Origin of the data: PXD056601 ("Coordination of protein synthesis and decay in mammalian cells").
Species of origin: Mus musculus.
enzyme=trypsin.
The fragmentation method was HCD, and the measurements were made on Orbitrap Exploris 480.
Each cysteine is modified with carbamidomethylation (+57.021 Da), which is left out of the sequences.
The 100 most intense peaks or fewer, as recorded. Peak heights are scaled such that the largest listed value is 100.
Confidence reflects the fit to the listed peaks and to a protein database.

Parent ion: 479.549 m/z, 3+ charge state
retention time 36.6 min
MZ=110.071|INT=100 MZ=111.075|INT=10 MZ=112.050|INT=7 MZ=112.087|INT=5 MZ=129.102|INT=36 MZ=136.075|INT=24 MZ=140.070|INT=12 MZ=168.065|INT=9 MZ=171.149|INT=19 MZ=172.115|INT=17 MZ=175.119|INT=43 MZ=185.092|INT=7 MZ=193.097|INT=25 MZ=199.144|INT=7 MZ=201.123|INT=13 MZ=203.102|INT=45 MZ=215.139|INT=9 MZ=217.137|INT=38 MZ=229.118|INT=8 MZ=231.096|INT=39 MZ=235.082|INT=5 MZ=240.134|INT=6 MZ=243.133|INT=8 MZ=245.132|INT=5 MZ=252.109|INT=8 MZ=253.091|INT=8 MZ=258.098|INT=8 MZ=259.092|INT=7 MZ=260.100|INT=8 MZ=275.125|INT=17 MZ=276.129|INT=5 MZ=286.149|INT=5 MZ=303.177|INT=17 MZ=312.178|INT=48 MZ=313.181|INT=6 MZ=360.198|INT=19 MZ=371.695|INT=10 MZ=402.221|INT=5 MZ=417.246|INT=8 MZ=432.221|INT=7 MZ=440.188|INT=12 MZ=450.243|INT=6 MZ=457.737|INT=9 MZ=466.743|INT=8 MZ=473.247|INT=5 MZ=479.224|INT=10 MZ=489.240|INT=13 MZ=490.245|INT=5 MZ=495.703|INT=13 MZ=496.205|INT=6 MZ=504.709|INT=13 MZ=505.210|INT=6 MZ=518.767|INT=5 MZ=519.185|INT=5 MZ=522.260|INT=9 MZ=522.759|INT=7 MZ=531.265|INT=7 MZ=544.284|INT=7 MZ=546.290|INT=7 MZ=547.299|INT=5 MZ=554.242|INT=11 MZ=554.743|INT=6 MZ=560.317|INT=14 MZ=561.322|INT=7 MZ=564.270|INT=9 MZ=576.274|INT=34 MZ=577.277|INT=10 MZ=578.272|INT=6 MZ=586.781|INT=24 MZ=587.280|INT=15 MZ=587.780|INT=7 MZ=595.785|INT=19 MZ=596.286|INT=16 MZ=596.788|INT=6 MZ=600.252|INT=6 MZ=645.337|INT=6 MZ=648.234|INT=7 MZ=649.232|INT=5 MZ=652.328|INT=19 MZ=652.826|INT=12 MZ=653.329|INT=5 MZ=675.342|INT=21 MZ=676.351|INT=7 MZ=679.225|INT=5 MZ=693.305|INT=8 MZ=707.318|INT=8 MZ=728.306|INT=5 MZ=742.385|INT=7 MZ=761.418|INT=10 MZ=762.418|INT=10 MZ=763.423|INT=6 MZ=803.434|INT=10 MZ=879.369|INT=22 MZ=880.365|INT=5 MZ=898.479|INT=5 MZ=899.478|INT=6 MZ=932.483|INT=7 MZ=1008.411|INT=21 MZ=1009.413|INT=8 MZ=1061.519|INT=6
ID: TEVVEGEEHDHR, probability 99%
Mods: none; Monoisotopic mass: 1435.6328 Da; Intensity explained: 34%; Species: Mus musculus
Matched peaks: 110.07: Imm-H, 111.08: Imm-H 13C, 112.09: Imm-R-NH3, 175.12: y1, 203.10: a2, 231.10: b2, 312.18: y2, 313.18: y2 13C, 440.19: y7²⁺, 495.70: y8-H2O²⁺, 496.21: y8-H2O²⁺ 13C, 504.71: y8²⁺, 505.21: y8²⁺ 13C, 554.24: y9²⁺, 554.74: y9²⁺ 13C, 693.31: y5, 879.37: y7, 880.37: y7 13C, 1008.41: y8, 1009.41: y8 13C
Looks chimeric with: MLEEEKDKEQR [z=3] - 245.13: b2, 303.18: y2, 432.22: y3, 560.32: y4, 675.34: y5, 803.43: y6, 932.48: y7, 1061.52: y8